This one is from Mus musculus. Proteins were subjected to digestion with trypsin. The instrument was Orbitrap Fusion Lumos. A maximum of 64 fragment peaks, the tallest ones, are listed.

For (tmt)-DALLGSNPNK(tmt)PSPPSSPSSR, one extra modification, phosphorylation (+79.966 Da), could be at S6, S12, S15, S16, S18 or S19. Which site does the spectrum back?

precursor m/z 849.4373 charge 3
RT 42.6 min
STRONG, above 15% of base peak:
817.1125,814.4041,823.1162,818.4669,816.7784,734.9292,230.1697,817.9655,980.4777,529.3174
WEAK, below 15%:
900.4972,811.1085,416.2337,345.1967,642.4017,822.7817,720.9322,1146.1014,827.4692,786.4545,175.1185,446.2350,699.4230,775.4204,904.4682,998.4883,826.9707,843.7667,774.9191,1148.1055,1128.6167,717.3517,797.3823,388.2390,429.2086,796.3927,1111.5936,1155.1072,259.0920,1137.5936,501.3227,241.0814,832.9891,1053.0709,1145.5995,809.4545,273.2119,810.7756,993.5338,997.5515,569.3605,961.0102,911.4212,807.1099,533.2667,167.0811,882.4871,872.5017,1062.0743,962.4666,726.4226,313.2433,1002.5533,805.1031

Take y7 at 717.3517 and y8 at 814.4041: this evidence fits S12 and not S15. Agreement with y5 at 533.2667, y7 at 717.3517 and y8 at 814.4041 is found for S12 but not for S16. On the basis of b10(2+) at 734.9292, b6 at 786.4545 and b7 at 900.4972, the site that fits is S12, not S6. Site assignment: S12 ((tmt)-DALLGSNPNK(tmt)PS(ph)PPSSPSSR).

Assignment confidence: 99%
Annotated peaks: 175.1185 [y1] | 230.1697 [intact tag] | 345.1967 [b1] | 388.2390 [a2] | 416.2337 [b2] | 429.2086 [y4-17] | 446.2350 [y4] | 501.3227 [a3] | 529.3174 [b3] | 533.2667 [y5] | 569.3605 [int. PNK(tmt)] | 642.4017 [b4] | 699.4230 [b5] | 717.3517 [y7] | 726.4226 [b10-17(2+)] | 734.9292 [b10(2+)] | 774.9191 [y13-98(2+)] | 775.4204 [y13-98(2+)+i] | 786.4545 [b6] | 796.3927 [y8-18] | 797.3823 [y8-17] | 814.4041 [y8] | 816.7784 [precursor-98(3+)] | 817.9655 [b12-98(2+)] | 818.4669 [b12-98(2+)+i] | 843.7667 [precursor-17(3+)] | 872.5017 [a7] | 882.4871 [b7-18] | 900.4972 [b7] | 980.4777 [y10-98] | 997.5515 [b8] | 1111.5936 [b9]